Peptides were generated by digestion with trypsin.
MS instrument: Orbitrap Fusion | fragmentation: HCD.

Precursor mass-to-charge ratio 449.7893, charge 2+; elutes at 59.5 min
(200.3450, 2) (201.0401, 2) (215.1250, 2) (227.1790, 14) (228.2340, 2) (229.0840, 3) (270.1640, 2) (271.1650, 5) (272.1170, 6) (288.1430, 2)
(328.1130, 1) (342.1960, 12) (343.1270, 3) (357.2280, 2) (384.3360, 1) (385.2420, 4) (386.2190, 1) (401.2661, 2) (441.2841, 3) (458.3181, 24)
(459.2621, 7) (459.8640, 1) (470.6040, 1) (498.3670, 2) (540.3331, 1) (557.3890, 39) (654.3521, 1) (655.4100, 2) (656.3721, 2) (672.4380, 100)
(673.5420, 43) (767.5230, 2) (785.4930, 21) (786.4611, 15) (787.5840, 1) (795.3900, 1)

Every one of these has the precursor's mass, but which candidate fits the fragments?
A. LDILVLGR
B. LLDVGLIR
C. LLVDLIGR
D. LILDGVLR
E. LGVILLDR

Option B. For the b and y ions, the match counts are 3 for A, 6 for B, 4 for C, 2 for D and 1 for E.

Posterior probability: 99%
Matched peaks:
227.18	b2
342.20	b3
441.28	b4
458.32	y4
557.39	y5
655.41	y6-NH3
672.44	y6
785.49	y7